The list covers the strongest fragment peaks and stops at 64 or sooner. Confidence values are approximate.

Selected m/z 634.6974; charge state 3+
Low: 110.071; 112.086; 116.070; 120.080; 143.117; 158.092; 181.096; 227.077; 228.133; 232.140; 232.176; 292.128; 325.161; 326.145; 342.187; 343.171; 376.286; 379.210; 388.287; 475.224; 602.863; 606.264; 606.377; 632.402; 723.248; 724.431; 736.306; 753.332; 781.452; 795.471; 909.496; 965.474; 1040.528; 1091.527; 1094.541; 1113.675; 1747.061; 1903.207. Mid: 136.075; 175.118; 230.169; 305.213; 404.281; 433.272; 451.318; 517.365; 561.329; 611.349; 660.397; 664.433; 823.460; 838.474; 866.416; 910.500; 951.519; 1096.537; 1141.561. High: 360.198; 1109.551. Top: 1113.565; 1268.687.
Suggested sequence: (+304.21)-QQVYQLGGIC(+57.02)K(+304.21)
ID confidence: 99%
Other contenders: none found
Molecular formula: C72[13C]14H142N18[15N]4O23S | Theoretical neutral mass: 1901.0690 Da | Precursor error: +0.7 ppm | Explained intensity: 25% | Backbone bonds with an ion: 10 of 10 | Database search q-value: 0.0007 | Observed mass: 1901.070 Da
Ion assignments:
660.397 → b3
611.349 → y2
561.329 → b2
136.075 → imm(Y)
451.318 → y1
823.460 → b4
838.474 → y5
951.519 → b5
433.272 → b1
305.213 → cleaved tag
795.471 → a4
781.452 → y4
632.402 → a3
228.133 → internal-LGG
724.431 → y3

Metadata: The specimen is from Rattus norvegicus. Proteolysis: trypsin. MS instrument: Orbitrap Exploris 480. The software merged each recognised isotope cluster into one peak at charge 1.